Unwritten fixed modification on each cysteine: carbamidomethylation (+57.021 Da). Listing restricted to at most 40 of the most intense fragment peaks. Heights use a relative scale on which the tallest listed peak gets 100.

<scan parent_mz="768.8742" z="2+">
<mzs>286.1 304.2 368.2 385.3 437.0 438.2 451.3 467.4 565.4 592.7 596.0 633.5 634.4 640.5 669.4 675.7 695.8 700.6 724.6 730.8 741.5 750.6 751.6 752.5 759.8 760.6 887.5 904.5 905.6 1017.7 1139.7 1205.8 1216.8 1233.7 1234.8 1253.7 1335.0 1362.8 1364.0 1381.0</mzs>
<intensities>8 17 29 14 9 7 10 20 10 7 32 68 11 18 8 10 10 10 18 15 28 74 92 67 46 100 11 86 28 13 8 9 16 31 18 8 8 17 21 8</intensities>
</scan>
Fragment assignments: {"y2-H2O": 286.1, "y2": 304.2, "y5": 633.5, "y5 isotope": 634.4, "b5": 675.7, "prec-H2O++": 759.8, "b7-NH3": 887.5, "b7": 904.5, "b7 isotope": 905.6, "b8": 1017.7, "y9": 1139.7, "a10": 1205.8, "b10-NH3": 1216.8, "b10": 1233.7, "b10 isotope": 1234.8, "a11": 1335.0, "b11": 1362.8, "y11": 1381.0}
ID: RQIYNNDISEER - firm, 99%
Modifications: none; Elemental formula: C63H101N21O24; Calculated mass: 1535.7328 Da; Cleavages seen: 7 of 11; Protein: Uncharacterized protein (NWMN_0969, A0A0H3KFQ4); Location: 316-327; Organism: Staphylococcus aureus; Precursor neutral mass: 1535.734 Da

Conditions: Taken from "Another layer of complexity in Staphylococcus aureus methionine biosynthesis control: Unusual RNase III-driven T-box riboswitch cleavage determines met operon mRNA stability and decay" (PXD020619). The sample comes from Staphylococcus aureus subsp. aureus str. Newman. Sample details: strain: Newman; material: cells; medium: chemically defined medium without methionine; treatment: methionine addition after methionine deprivation; dose: 10 mM methionine. Proteolysis was carried out with trypsin. Fragment masses are of low resolution, good to about 0.5 m/z.